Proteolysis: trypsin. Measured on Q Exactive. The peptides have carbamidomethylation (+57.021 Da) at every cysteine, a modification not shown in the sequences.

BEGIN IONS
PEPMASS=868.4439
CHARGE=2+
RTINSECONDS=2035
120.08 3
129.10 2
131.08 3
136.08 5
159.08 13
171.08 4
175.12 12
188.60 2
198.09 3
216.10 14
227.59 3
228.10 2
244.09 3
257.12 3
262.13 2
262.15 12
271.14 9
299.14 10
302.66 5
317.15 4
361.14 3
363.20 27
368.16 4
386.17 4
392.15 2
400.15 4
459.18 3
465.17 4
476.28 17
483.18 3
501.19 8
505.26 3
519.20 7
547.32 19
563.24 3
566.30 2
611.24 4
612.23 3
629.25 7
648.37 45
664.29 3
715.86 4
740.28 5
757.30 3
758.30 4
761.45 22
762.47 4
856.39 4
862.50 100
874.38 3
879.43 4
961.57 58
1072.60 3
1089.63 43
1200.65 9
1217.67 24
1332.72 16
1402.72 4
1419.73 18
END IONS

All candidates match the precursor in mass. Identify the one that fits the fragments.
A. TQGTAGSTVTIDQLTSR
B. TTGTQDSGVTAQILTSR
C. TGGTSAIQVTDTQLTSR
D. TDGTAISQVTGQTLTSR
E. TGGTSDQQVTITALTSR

Chosen: E (TGGTSDQQVTITALTSR).

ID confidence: confident, 99%
Peak assignments:
mz,ion
175.12,y1 +R
262.15,y2 +S
363.20,y3 +T
476.28,y4 +L
547.32,y5 +A
648.37,y6 +T
761.45,y7 +I
862.50,y8 +T
961.57,y9 +V
1089.63,y10 +Q
1217.67,y11 +Q
1332.72,y12 +D
1419.73,y13 +S
159.08,b2 +TG
216.10,b3 +G
317.15,b4 +T
519.20,b6 +SD
874.38,b9 +QQV
1072.60,y10-NH3
1200.65,y11-NH3
1402.72,y13-NH3
198.09,b3-H2O
299.14,b4-H2O
386.17,b5-H2O
501.19,b6-H2O
629.25,b7-H2O
758.30,b8-NH3
131.08,a2
244.09,int(DQ)
257.12,int(QQ)
361.14,int(GTSD)
459.18,int(SDQQ)